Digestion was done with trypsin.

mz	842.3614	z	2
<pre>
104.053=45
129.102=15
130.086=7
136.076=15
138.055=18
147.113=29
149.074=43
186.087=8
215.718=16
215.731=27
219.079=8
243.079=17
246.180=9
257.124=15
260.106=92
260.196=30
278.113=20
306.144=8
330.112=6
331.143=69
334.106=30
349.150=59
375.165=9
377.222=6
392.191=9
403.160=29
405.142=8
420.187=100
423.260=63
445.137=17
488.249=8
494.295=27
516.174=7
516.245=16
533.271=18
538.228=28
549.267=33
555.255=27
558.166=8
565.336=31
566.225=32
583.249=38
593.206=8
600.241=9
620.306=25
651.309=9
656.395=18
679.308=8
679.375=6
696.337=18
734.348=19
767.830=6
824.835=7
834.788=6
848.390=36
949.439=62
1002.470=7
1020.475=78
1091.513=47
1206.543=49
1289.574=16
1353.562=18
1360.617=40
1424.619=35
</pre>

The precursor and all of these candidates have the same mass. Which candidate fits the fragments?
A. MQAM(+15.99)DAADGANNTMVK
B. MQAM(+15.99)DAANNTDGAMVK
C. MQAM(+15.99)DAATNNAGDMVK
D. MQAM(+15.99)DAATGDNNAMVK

Final answer: C, MQAM(+15.99)DAATNNAGDMVK. Matched b and y ions by option: 12 for A, 13 for B, 16 for C and 13 for D.

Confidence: near certain, 99%
Marked peaks: 104.053 is imm M; 129.102 is y1-H2O; 130.086 is y1-NH3; 147.113 is y1; 186.087 is NA internal; 219.079 is AM(+15.99) internal; 243.079 is b2-NH3; 246.180 is y2; 260.106 is b2; 331.143 is b3; 334.106 is AM(+15.99)D internal; 377.222 is y3; 405.142 is AM(+15.99)DA internal; 549.267 is y5; 593.206 is b5; 600.241 is b6-CH4SO; 620.306 is y6; 734.348 is y7; 767.830 is y15-H2O++; 848.390 is y8; 949.439 is y9; 1002.470 is y10-H2O; 1020.475 is y10; 1091.513 is y11; 1206.543 is y12; 1289.574 is y13-CH4SO; 1353.562 is y13; 1360.617 is y14-CH4SO; 1424.619 is y14